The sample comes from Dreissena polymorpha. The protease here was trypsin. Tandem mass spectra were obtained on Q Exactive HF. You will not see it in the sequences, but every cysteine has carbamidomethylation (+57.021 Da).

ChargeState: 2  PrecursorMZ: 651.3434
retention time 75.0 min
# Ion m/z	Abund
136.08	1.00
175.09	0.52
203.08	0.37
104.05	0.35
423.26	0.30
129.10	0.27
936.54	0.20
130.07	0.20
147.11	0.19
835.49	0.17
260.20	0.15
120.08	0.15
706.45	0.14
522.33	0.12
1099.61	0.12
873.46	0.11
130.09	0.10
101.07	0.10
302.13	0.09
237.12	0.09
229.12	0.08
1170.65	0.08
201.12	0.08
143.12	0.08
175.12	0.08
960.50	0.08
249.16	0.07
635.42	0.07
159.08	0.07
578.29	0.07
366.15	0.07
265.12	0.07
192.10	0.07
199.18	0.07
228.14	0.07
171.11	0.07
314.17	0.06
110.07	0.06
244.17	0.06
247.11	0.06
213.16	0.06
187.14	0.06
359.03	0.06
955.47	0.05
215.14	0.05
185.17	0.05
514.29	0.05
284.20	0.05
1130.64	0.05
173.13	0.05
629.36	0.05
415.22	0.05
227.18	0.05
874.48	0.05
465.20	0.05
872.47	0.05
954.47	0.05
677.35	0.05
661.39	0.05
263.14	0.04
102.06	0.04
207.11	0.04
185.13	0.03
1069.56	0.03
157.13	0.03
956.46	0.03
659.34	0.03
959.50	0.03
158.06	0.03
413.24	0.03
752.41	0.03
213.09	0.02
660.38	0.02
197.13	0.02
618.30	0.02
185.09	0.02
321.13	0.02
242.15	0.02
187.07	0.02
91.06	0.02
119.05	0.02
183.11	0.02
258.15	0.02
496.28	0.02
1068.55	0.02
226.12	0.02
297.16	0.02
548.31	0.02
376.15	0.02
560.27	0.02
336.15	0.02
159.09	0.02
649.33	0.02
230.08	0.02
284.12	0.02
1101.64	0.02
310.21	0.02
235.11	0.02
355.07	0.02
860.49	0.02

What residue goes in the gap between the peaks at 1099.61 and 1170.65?
The gap is 71.04, which matches alanine (A), residue mass 71.04.

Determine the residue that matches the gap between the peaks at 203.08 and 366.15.
With a residue mass of 163.06, tyrosine (Y) matches the gap of 163.07.

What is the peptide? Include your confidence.
MAYTEALVYLK
Confidence: 0.99
Could also be: n/a

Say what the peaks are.
* 102.06 = immonium E
* 104.05 = immonium M
* 129.10 = y1-H2O
* 130.09 = y1-NH3
* 136.08 = immonium Y
* 147.11 = y1
* 157.13 = int AL-CO
* 175.09 = a2
* 185.13 = int AL
* 185.17 = int LV-CO
* 203.08 = b2
* 207.11 = int AY-CO
* 213.16 = int LV
* 235.11 = int AY
* 237.12 = int YT-CO
* 247.11 = int YT-H2O
* 260.20 = y2
* 263.14 = int VY
* 265.12 = int YT
* 284.12 = int TEA-H2O
* 284.20 = int ALV
* 302.13 = int TEA
* 314.17 = int EAL
* 336.15 = int AYT
* 366.15 = b3
* 413.24 = int EALV
* 415.22 = int TEAL
* 423.26 = y3
* 465.20 = int AYTE
* 522.33 = y4
* 635.42 = y5
* 706.45 = y6
* 835.49 = y7
* 936.54 = y8
* 1099.61 = y9
* 1170.65 = y10